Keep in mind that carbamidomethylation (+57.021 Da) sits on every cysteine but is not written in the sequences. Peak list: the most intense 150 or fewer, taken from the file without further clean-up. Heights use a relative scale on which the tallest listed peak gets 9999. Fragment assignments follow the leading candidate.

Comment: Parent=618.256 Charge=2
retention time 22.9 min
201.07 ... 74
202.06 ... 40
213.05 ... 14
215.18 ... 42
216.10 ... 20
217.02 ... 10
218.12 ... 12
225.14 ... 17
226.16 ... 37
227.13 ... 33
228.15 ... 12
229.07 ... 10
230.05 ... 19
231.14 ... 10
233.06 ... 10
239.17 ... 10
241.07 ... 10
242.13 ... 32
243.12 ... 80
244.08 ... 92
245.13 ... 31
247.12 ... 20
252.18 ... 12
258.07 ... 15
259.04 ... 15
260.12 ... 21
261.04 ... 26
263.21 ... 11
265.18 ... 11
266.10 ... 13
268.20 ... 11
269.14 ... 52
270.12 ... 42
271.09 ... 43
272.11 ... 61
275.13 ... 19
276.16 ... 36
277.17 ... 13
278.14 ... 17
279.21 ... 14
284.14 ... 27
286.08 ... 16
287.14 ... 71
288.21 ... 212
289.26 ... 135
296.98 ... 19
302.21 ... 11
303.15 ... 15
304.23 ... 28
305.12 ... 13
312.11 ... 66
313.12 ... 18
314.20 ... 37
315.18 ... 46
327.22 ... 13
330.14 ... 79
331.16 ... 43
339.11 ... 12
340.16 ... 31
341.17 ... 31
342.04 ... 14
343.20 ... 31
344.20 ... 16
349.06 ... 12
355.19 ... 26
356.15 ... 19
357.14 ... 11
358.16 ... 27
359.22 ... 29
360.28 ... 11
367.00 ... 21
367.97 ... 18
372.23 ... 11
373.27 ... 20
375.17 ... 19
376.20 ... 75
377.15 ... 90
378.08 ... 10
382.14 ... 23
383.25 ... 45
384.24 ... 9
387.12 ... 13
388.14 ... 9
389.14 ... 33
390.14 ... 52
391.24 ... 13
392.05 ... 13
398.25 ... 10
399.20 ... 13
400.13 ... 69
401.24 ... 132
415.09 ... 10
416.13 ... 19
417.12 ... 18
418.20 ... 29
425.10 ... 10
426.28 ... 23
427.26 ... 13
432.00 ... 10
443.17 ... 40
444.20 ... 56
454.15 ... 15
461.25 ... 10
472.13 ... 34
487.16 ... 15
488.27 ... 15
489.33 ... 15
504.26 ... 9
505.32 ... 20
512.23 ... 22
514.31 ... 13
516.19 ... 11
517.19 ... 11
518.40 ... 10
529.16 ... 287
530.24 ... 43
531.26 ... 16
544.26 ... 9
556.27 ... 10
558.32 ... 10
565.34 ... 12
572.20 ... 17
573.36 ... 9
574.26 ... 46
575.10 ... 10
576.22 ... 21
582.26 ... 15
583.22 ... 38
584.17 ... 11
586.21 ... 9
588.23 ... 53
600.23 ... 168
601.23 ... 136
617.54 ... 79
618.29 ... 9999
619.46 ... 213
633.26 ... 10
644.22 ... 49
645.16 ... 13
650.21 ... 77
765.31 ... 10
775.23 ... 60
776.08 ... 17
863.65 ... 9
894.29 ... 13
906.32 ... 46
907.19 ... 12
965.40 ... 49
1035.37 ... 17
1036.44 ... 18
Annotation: 304.23 (y2 +ER); 529.16 (y4 +PQ); 644.22 (y5 +D); 775.23 (y6 +M); 906.32 (y7 +M); 1035.37 (y8 +E); 201.07 (b2 +EA); 330.14 (b3 +E); 461.25 (b4 +M); 287.14 (y2-NH3); 312.11 (b3-H2O); 443.17 (b4-H2O); 574.26 (b5-H2O); 530.24 (y4 13C); 575.10 (b5-H2O 13C); 645.16 (y5 13C); 776.08 (y6 13C); 907.19 (y7 13C)
Proposed sequence: EAEMMDPQER
Estimated confidence: very strong
Mods: none
Molecular formula: C48H78N14O20S2
Calculated monoisotopic mass: 1234.4958 Da
Matched intensity: 6%
Bond coverage: 6 of 9
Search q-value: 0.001
Protein match: Polyketide synthase PksM (pksM, P40872)

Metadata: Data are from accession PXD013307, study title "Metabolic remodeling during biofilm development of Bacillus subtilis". Sample origin: Bacillus subtilis subsp. subtilis NCIB 3610 = ATCC 6051 = DSM 10. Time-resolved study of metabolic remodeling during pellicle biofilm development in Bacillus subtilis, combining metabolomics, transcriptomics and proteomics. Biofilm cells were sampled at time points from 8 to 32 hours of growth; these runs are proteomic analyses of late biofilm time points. Sample details: strain: NCIB 3610; material: pellicle biofilm cells; time: 28 h. For digestion, trypsin was used. How were the ions fragmented? By HCD. MS2 resolution: low (0.5 m/z tolerance).